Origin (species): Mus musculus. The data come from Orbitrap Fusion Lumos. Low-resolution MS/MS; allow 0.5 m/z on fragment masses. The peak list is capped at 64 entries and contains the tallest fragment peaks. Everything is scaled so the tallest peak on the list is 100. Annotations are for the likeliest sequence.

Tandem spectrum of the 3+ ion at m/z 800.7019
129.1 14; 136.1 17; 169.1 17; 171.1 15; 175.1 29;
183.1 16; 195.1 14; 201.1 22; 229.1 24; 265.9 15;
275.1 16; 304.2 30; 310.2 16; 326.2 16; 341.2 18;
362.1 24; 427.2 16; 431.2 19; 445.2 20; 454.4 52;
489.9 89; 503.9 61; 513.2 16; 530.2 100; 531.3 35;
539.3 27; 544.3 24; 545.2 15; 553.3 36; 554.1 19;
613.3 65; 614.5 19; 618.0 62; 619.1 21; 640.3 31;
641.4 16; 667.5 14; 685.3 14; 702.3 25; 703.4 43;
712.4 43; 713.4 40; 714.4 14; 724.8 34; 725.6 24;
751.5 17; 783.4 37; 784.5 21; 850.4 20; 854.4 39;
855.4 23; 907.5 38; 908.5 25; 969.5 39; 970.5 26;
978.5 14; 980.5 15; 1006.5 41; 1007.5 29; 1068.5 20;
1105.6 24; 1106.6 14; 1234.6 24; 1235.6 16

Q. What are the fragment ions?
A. [(175.1, "y1 +R"), (304.2, "y2 +E"), (530.2, "y4 +PE"), (265.9, "y4^2+"), (275.1, "b2 +[-17.0265]-QY"), (850.4, "b7"), (907.5, "b8 +G"), (454.4, "b8^2+"), (1006.5, "b9 +V"), (503.9, "b9^2+"), (1105.6, "b10 +V"), (553.3, "b10^2+"), (1234.6, "b11 +E"), (618.0, "b11^2+"), (667.5, "b12^2+ +V"), (724.8, "b13^2+ +D"), (513.2, "y4-NH3"), (613.3, "y5-H3PO4"), (712.4, "y6-H3PO4"), (783.4, "y7-H3PO4"), (854.4, "y8-H3PO4"), (544.3, "b10-H2O^2+"), (751.5, "b14-H2O^2+"), (978.5, "a9"), (969.5, "y17^2+ or y9-H3PO4"), (136.1, "Imm-Y"), (531.3, "y4 M+1"), (614.5, "y5-H3PO4 M+1"), (784.5, "y7-H3PO4 M+1"), (855.4, "y8-H3PO4 M+1"), (908.5, "b8 M+1"), (1007.5, "b9 M+1"), (1106.6, "b10 M+1"), (1235.6, "b11 M+1")]

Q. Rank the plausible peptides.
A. [-17.0265]-QYTSIHHGVVEVDAAVT[+79.9663]PEER
Conf.: 0.98
Alternatives: none